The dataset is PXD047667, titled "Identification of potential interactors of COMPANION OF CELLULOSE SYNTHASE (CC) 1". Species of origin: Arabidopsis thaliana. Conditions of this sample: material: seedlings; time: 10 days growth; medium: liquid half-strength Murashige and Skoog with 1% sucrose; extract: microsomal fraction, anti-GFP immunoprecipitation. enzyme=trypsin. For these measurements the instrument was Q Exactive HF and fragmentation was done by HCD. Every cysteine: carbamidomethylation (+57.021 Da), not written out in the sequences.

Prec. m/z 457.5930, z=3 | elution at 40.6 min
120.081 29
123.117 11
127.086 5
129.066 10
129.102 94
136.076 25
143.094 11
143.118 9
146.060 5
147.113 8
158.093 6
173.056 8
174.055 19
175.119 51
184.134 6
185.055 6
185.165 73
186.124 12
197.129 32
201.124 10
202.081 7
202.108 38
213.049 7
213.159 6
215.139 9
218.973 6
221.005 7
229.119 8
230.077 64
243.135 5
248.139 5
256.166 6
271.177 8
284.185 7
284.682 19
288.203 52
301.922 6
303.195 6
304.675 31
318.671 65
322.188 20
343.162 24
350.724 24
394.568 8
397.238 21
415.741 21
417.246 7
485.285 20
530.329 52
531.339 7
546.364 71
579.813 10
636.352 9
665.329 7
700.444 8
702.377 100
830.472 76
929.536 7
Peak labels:
158.093 y(1)-NH3
175.119 y(1)
185.165 a(2)
213.159 b(2)
271.177 y(2)-NH3
288.203 y(2)
343.162 int. LDN
415.741 y(7)^2
417.246 y(3)
530.329 y(4)
579.813 y(10)^2
636.352 y(11)^2
702.377 y(6)
830.472 y(7)
929.536 y(8)
What it could be:
#1 VLDNVKGDIELR (confidence 99%)
Mods: none; Elemental formula: C59H103N17O20; Calculated monoisotopic mass: 1369.7565 Da; Mass error: +0.5 ppm; Intensity explained: 39%; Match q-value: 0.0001; Measured neutral mass: 1369.757 Da; Order taken from the database: D3-N4, G7-D8